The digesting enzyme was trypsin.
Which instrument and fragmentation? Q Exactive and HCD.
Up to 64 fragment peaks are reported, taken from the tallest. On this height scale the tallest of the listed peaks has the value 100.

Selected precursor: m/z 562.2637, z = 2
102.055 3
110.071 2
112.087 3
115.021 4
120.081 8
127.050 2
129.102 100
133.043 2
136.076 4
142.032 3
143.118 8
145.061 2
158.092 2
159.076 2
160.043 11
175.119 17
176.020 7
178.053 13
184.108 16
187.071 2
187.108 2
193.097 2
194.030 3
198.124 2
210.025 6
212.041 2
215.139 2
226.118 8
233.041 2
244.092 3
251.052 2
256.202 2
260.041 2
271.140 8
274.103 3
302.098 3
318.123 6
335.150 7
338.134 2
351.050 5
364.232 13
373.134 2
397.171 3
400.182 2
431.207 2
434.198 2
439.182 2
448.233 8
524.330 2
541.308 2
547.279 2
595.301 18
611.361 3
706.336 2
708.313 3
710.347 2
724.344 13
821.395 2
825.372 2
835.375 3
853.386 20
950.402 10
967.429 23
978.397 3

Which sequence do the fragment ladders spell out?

Given a precursor m/z of 562.2637 and a charge of 2+, the neutral mass equals 1122.513 Da.

y ladder from the C-terminus, baseline water + proton = 19.018:
y1 175.119: +156.101 = R
y2 335.150: +160.031 = C(+57.02)
y3 448.233: +113.083 = L/I
y4 595.301: +147.068 = F
y5 724.344: +129.043 = E
y6 853.386: +129.042 = E
y7 967.429: +114.043 = N
Gap from the last y ion to MH+: 156.09 = V with the terminal +57.02

Starting from a proton (1.007), the b series reads from the N-terminus:
b2 271.140: +270.133 = a gap consistent with N + R
b3 400.182: +129.042 = E

The peptide that matches is [+57.0215]-VNEEFLC[+57.0215]R, with a calculated mass of 1122.513 Da. Telling L from I takes more than these masses.

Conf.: 85%
What each peak is:
- 102.055: immonium E
- 112.087: immonium R-NH3
- 120.081: immonium F
- 129.102: a1
- 133.043: immonium C(cam)
- 158.092: y1-NH3
- 175.119: y1
- 244.092: NE internal
- 271.140: b2
- 318.123: y2-NH3
- 335.150: y2
- 373.134: NEE internal
- 400.182: b3
- 431.207: y3-NH3
- 448.233: y3
- 595.301: y4
- 706.336: y5-H2O
- 724.344: y5
- 835.375: y6-H2O
- 853.386: y6
- 950.402: y7-NH3
- 967.429: y7